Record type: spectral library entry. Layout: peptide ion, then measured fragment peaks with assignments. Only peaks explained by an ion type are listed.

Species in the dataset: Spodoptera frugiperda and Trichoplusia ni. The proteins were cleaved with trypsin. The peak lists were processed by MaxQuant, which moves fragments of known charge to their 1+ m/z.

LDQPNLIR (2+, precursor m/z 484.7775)
175.12	329	y1
200.14	34	int(NL-CO)
201.12	207	a2
212.10	79	int(PN)
228.13	39	int(NL)
229.12	161	b2
244.09	66	int(DQ)
288.20	129	y2
325.19	117	int(PNL)
401.29	50	y3
498.30	47	y4-NH3
515.33	107	y4
595.36	96	y5-NH3
612.38	999	y5
723.42	190	y6-NH3
740.44	211	y6
855.47	199	y7
Conf.: almost certain

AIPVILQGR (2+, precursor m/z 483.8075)
157.13	406	a2
158.09	59	y1-NH3
175.12	197	y1
185.13	78	b2
232.14	61	y2
310.21	124	int(IPV)
360.20	126	y3
473.28	364	y4
586.37	999	y5
685.43	347	y6
782.49	540	y7
Conf.: almost certain

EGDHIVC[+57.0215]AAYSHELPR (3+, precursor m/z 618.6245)
110.07	999	imm(H)
133.04	125	imm(C(cam))
136.08	616	imm(Y)
175.12	139	y1
225.10	128	int(SH)
255.15	108	y2-NH3
272.17	198	y2
385.26	240	y3
421.15	185	b4-H2O
439.16	150	b4
514.30	347	y4
524.25	107	a5
534.23	111	b5-H2O
552.24	112	b5
633.30	129	b6-H2O
651.36	326	y5
738.39	550	y6
811.34	92	b7
882.38	119	b8
901.45	347	y7
953.41	114	b9
972.49	206	y8
1043.53	164	y9
1203.56	191	y10
Conf.: almost certain